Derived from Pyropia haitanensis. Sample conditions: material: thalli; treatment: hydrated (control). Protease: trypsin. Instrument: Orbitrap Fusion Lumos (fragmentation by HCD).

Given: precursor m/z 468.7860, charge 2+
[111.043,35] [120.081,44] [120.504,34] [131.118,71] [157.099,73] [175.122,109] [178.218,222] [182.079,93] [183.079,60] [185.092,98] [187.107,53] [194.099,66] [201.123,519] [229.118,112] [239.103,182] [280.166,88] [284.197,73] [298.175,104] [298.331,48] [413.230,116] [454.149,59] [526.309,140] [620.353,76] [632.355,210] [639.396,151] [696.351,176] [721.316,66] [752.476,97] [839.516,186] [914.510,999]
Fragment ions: 175.122 y1 +R, 413.230 y3 +HT, 526.309 y4 +I, 639.396 y5 +L, 752.476 y6 +L, 839.516 y7 +S, 185.092 b2 +PS, 298.175 b3 +L, 280.166 b3-H2O, 157.099 a2
Candidate: PSLLIHTR
Confidence: 99%
Modifications: none; Calculated mass: 935.5553 Da; Share of listed intensity explained: 27%; Cleavages seen: 6 of 7; Protein match: Uncharacterized protein (I4F81_002242, A0ACC3BPU9); Residues: 212-219; Order taken from the database: H6-T7